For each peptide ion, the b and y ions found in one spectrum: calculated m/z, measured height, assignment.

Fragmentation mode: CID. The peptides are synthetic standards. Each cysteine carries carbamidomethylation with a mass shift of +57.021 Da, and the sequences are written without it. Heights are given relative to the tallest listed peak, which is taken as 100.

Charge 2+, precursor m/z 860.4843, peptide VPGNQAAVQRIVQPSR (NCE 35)
359.204(32.2%) y3
368.193(14.3%) b4
487.262(17.9%) y4
496.251(7.1%) b5
511.281(3.6%) b10^2
567.289(10.7%) b6
586.331(25.0%) y5
612.862(10.7%) y11^2
617.357(10.7%) b12^2
638.326(10.7%) b7
676.891(21.4%) y12^2
681.386(14.3%) b13^2
699.415(32.2%) y6
733.913(21.4%) y13^2
737.394(14.3%) b8
762.424(100.0%) y14^2
773.428(7.1%) b15^2
810.950(42.8%) y15^2
1021.554(17.9%) b10
1134.638(17.9%) b11
1153.680(3.6%) y10
1224.717(7.1%) y11
1233.706(28.6%) b12
1361.765(50.0%) b13
1545.850(17.9%) b15

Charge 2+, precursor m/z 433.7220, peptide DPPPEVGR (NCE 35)
213.087(11.0%) b2
279.156(1.0%) y5^2
310.140(6.0%) b3
327.682(100.0%) y6^2
376.208(9.0%) y7^2
557.304(14.0%) y5
654.357(48.0%) y6

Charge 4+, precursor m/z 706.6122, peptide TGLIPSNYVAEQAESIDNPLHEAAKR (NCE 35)
272.160(100.0%) b3
385.245(100.0%) b4
626.982(20.0%) y17^3
632.344(40.0%) y11^2
675.860(40.0%) y12^2
740.381(60.0%) y13^2
775.900(40.0%) y14^2
813.735(20.0%) y22^3
839.929(40.0%) y15^2
846.436(20.0%) b8
889.124(40.0%) y24^3
904.450(40.0%) y16^2
939.969(100.0%) y17^2

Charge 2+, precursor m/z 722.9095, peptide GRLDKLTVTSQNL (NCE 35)
214.130(2.0%) b2
246.145(5.0%) y2
327.214(2.0%) b3
374.203(6.0%) y3
442.241(40.0%) b4
461.235(9.0%) y4
492.795(3.0%) b9^2
536.311(4.0%) b10^2
559.806(2.0%) y10^2
562.283(25.0%) y5
570.336(21.0%) b5
600.341(28.0%) b11^2
616.348(1.0%) y11^2
657.362(46.0%) b12^2
661.352(10.0%) y6
683.420(39.0%) b6
762.399(14.0%) y7
784.468(27.0%) b7
875.483(6.0%) y8
883.536(100.0%) b8
984.584(35.0%) b9
1003.578(19.0%) y9
1071.616(14.0%) b10
1118.605(1.0%) y10
1199.674(16.0%) b11
1231.689(3.0%) y11

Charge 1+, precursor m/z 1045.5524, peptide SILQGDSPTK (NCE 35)
345.213(4.0%) y3
432.245(24.0%) y4
547.272(3.0%) y5
604.294(7.0%) y6
614.314(100.0%) b6
701.346(3.0%) b7
732.352(3.0%) y7
798.399(12.0%) b8
845.436(10.0%) y8
899.447(7.0%) b9

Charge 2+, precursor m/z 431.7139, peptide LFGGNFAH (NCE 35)
156.077(3.0%) y1
261.160(34.0%) b2
318.181(2.0%) b3
374.182(1.0%) y3
375.203(6.0%) b4
545.247(3.0%) y5
602.268(100.0%) y6
749.337(7.0%) y7